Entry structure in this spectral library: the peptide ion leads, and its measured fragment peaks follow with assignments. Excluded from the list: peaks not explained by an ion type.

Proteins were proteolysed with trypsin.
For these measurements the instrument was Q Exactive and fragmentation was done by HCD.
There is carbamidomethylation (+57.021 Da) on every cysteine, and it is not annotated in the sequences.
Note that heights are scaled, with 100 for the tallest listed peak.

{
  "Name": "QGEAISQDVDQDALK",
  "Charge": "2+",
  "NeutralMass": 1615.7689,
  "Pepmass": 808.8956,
  "mz": [129.10, 130.09, 147.11, 157.13, 158.09, 168.08, 169.06, 185.13, 186.09, 187.07, 201.09, 216.10, 244.09, 258.11, 260.20, 297.12, 298.10, 315.13, 331.13, 331.23, 359.12, 368.16, 369.14, 386.17, 446.26, 481.24, 482.23, 557.29, 569.26, 574.32, 689.34, 799.88, 800.39, 811.35, 903.44, 1013.48, 1025.45, 1031.49, 1100.52, 1118.53, 1231.62, 1268.54, 1302.66],
  "intensity": [17, 18, 34, 14, 7, 18, 16, 9, 30, 7, 27, 10, 12, 18, 10, 18, 78, 49, 12, 25, 9, 48, 82, 32, 17, 15, 9, 13, 6, 27, 27, 21, 22, 7, 37, 6, 7, 13, 7, 100, 21, 8, 12],
  "annotation": ["y1-H2O", "y1-NH3", "y1", "internal-AI-CO", "a2", "b2-H2O", "b2-NH3", "internal-AI", "b2", "internal-GE", "internal-EA", "internal-SQ", "internal-QD", "internal-GEA", "y2", "b3-H2O", "b3-NH3", "b3", "internal-SQD", "y3", "internal-DQD", "b4-H2O", "b4-NH3", "b4", "y4", "b5-H2O", "b5-NH3", "y5-NH3", "b6-NH3", "y5", "y6", "precursor-H2O²⁺", "precursor-NH3²⁺", "b8-H2O", "y8", "y9-H2O", "b10-H2O", "y9", "y10-H2O", "y10", "y11", "b12-H2O", "y12"]
}
Match confidence: confident

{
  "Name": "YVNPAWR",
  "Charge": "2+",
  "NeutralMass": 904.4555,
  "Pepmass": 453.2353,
  "mz": [112.09, 136.08, 158.09, 159.09, 169.10, 175.12, 212.10, 214.12, 235.14, 263.14, 265.15, 283.14, 344.17, 355.18, 361.20, 432.23, 512.26, 529.29, 626.31, 643.33, 742.40],
  "intensity": [3, 100, 4, 5, 3, 22, 7, 2, 76, 14, 9, 4, 5, 2, 4, 5, 7, 48, 11, 66, 9],
  "annotation": ["R-NH3 immonium", "Y immonium", "y1-NH3", "W immonium", "internal-PA", "y1", "internal-NP", "internal-VN", "a2", "b2", "y4²⁺", "internal-NPA", "y2-NH3", "internal-PAW", "y2", "y3", "y4-NH3", "y4", "y5-NH3", "y5", "y6"]
}
Match confidence: confident

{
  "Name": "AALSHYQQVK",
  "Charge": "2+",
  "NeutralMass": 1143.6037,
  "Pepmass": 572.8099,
  "mz": [110.07, 115.09, 129.10, 130.09, 136.08, 143.08, 147.11, 157.13, 173.13, 185.13, 197.10, 201.12, 225.10, 246.18, 256.16, 292.13, 301.13, 338.18, 343.20, 356.23, 357.21, 374.24, 388.16, 401.71, 420.19, 436.22, 445.23, 452.26, 462.25, 480.26, 484.29, 485.27, 501.77, 502.29, 516.22, 519.26, 537.29, 557.24, 615.32, 643.32, 665.36, 771.38, 802.42, 871.44, 872.43, 889.45, 899.43, 1002.53],
  "intensity": [49, 64, 70, 60, 10, 69, 88, 16, 8, 10, 9, 18, 40, 32, 29, 17, 12, 11, 10, 14, 21, 18, 18, 71, 22, 9, 71, 19, 14, 22, 17, 25, 36, 39, 16, 9, 26, 17, 10, 26, 100, 39, 57, 8, 9, 85, 41, 24],
  "annotation": ["H immonium", "a2", "y1-H2O", "y1-NH3", "Y immonium", "b2", "y1", "internal-AL-CO", "internal-LS-CO", "internal-AL", "internal-SH-CO", "internal-LS", "internal-SH", "y2", "b3", "internal-YQ", "internal-HY", "internal-LSH", "b4", "y3-H2O", "y3-NH3", "y3", "internal-SHY", "y6²⁺", "internal-YQQ", "y7-H2O²⁺", "y7²⁺", "a5", "b5-H2O", "b5", "y4-H2O", "y4-NH3", "y8²⁺", "y4", "internal-SHYQ", "internal-YQQV", "y9²⁺", "internal-HYQQ", "a6", "b6", "y5", "b7", "y6", "y7-H2O", "y7-NH3", "y7", "b8", "y8"]
}
Match confidence: confident

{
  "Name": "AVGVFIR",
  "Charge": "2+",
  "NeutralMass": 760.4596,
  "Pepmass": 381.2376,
  "mz": [120.08, 129.10, 143.12, 157.10, 158.09, 171.11, 175.12, 228.13, 233.17, 261.16, 271.18, 288.20, 304.17, 418.24, 435.27, 574.33, 591.36, 690.43],
  "intensity": [37, 11, 90, 4, 3, 20, 26, 6, 10, 5, 7, 3, 15, 7, 17, 4, 100, 3],
  "annotation": ["F immonium", "internal-VG-CO", "a2", "internal-VG", "y1-NH3", "b2", "y1", "b3", "internal-FI-CO", "internal-FI", "y2-NH3", "y2", "internal-GVF", "y3-NH3", "y3", "y5-NH3", "y5", "y6"]
}
Match confidence: confident

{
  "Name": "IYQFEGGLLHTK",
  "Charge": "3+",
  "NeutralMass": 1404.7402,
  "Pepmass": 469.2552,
  "mz": [110.07, 120.08, 129.10, 130.09, 136.08, 143.12, 147.11, 171.11, 228.13, 239.11, 248.16, 249.16, 251.15, 277.15, 292.13, 367.21, 385.22, 405.22, 498.30, 556.79, 707.42, 725.44, 836.46, 854.47, 1001.53],
  "intensity": [25, 40, 28, 7, 100, 6, 9, 7, 9, 6, 7, 32, 7, 6, 21, 11, 27, 5, 9, 7, 5, 23, 7, 7, 13],
  "annotation": ["H immonium", "F immonium", "y1-H2O", "y1-NH3", "Y immonium", "internal-GL-CO", "y1", "internal-GL", "internal-GGL", "internal-HT", "y2", "a2", "internal-LH", "b2", "internal-YQ", "y3-H2O", "y3", "b3", "y4", "y10-NH3²⁺", "y7-H2O", "y7", "y8-H2O", "y8", "y9"]
}
Match confidence: confident

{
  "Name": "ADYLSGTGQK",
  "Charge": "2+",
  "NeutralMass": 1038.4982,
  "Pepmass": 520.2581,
  "mz": [129.10, 130.09, 136.08, 147.11, 159.08, 187.07, 258.14, 275.17, 332.19, 350.13, 433.24, 490.26, 559.28, 577.29, 690.38, 853.44],
  "intensity": [17, 7, 100, 10, 9, 10, 3, 4, 7, 11, 4, 9, 4, 46, 18, 5],
  "annotation": ["y1-H2O", "y1-NH3", "Y immonium", "y1", "a2", "b2", "y2-NH3", "y2", "y3", "b3", "y4", "y5", "y6-H2O", "y6", "y7", "y8"]
}
Match confidence: confident